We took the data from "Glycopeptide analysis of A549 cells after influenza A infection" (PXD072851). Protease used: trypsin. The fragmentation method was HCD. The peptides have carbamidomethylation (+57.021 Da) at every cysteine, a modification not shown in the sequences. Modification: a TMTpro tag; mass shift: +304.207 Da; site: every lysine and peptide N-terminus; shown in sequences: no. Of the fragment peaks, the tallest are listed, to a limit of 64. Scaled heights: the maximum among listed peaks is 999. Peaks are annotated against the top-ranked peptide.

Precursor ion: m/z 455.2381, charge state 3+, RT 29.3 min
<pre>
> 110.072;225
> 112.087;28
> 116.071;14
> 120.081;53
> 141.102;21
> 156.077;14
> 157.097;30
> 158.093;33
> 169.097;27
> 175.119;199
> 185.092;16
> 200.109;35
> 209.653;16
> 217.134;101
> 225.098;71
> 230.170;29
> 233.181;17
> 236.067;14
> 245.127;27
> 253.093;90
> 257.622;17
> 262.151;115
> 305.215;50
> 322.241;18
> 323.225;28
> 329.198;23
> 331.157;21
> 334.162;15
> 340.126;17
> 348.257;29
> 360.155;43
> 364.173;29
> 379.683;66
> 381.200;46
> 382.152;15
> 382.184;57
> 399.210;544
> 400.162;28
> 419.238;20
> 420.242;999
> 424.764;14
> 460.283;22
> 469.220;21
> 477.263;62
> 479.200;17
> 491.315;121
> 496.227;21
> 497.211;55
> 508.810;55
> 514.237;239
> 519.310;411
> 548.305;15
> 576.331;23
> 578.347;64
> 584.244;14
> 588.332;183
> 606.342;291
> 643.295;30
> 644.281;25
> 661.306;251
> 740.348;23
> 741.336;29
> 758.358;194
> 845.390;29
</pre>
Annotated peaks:
* 175.119 = y1
* 262.151 = y2
* 399.210 = y3
* 200.109 = y3++
* 514.237 = y4
* 257.622 = y4++
* 661.306 = y5
* 331.157 = y5++
* 758.358 = y6
* 379.683 = y6++
* 845.390 = y7
* 420.242 = b1
* 519.310 = b2
* 606.342 = b3
* 158.093 = y1-NH3
* 245.127 = y2-NH3
* 381.200 = y3-H2O
* 382.184 = y3-NH3
* 496.227 = y4-H2O
* 497.211 = y4-NH3
* 643.295 = y5-H2O
* 644.281 = y5-NH3
* 740.348 = y6-H2O
* 741.336 = y6-NH3
* 588.332 = b3-H2O
* 491.315 = a2
* 578.347 = a3
* 157.097 = int SP-CO
* 185.092 = int SP
* 225.098 = int HS
* 253.093 = int DH
* 340.126 = int DHS
* 360.155 = int PFD
* 400.162 = int FDH
* 584.244 = int PFDHS
* 110.072 = immonium H
* 112.087 = immonium R-NH3
* 120.081 = immonium F
* 305.215 = cleaved tag
Hits:
* DVSPFDHSR | 99%
PTMs: only the fixed ones; Chemical formula: C53[13C]7H91N15[15N]2O19; Calculated mass: 1362.6853 Da; Error: +5.3 ppm; Backbone bonds with an ion: 8 of 8; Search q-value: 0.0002; From protein: Tyrosine-protein phosphatase non-receptor type 1 (PTPN1, P18031); Protein positions: 48-56; Protein's organism: Homo sapiens; Neutral mass: 1362.692 Da; Order not fixed by the main ion series: none